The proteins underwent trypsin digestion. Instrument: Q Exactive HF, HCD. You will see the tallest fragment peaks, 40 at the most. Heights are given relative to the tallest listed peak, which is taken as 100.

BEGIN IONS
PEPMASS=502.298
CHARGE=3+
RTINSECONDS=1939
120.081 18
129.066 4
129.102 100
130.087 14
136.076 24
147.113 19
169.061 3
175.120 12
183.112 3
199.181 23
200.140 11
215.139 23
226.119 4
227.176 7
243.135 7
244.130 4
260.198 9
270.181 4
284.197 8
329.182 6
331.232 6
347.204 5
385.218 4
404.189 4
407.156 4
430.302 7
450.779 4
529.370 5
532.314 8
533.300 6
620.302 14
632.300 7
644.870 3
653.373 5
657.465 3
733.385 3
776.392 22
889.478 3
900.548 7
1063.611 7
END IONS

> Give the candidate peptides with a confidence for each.
AKEIYGADKVVALK
ID confidence: almost certain, 99%

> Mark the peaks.
129.102 y1-H2O, 130.087 y1-NH3, 136.076 immonium Y, 147.113 y1, 183.112 b2-NH3, 200.140 b2, 260.198 y2, 270.181 int. VVA, 284.197 int. VAL, 329.182 b3, 331.232 y3, 407.156 int. YGAD, 430.302 y4, 450.779 y9++, 529.370 y5, 532.314 y10++, 644.870 y12-NH3++, 653.373 y12++, 657.465 y6, 733.385 b7, 900.548 y9, 1063.611 y10